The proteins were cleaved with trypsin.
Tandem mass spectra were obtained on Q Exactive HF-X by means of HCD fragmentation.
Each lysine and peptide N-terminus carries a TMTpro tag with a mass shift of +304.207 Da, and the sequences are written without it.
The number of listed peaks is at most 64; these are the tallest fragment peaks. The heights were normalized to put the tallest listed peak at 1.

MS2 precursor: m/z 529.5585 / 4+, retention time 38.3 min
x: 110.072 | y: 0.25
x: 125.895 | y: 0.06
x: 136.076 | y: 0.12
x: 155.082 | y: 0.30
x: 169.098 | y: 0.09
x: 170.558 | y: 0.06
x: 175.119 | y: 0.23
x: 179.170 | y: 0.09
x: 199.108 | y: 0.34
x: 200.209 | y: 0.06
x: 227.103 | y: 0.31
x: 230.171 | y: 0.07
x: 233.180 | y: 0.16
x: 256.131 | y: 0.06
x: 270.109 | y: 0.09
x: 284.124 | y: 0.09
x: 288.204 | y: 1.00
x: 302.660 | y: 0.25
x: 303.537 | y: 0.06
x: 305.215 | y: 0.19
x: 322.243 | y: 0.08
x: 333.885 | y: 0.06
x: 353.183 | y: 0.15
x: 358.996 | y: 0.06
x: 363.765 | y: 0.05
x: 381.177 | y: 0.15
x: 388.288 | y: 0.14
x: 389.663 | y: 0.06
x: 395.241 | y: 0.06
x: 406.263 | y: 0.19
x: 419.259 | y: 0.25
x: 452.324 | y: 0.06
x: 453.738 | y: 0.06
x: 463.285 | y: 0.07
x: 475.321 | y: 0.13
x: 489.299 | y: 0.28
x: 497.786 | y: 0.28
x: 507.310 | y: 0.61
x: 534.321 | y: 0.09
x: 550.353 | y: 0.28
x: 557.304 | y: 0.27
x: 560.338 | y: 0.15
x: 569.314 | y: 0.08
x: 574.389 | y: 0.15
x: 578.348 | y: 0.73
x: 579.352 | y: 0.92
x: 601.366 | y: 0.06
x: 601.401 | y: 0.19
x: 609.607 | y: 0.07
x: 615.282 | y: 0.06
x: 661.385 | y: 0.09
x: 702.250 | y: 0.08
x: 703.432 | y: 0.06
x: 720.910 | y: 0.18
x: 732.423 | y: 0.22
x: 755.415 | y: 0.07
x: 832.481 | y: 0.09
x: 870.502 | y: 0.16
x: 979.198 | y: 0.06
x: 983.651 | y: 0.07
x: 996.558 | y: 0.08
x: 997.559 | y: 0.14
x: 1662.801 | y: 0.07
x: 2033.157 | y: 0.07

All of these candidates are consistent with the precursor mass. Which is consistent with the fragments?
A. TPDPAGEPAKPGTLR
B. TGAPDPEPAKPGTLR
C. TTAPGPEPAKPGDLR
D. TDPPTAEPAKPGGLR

Final answer: C, TTAPGPEPAKPGDLR. b and y ions matched to peaks: 3 for A, 5 for B, 9 for C and 4 for D.

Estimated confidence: firm, 99%
Fragment matches: 155.08 [internal-PG], 169.10 [internal-AP], 175.12 [y1], 199.11 [internal-PE-CO], 227.10 [internal-PE], 270.11 [internal-PGD], 284.12 [internal-GPE], 288.20 [y2], 305.22 [intact tag], 381.18 [internal-PGPE], 406.26 [b1], 489.30 [b2-H2O], 507.31 [b2], 550.35 [a3], 557.30 [y5], 560.34 [b3-H2O], 578.35 [b3], 579.35 [y8(2+)], 601.40 [internal-PAK], 720.91 [y11(2+)], 732.42 [b5], 870.50 [internal-PAKPGD]
Likely also present: GIVEESVTGVHR [z=3] - 475.32 [b2], 569.31 [y5], 574.39 [b3], 703.43 [b4], 755.42 [y7], 832.48 [b5]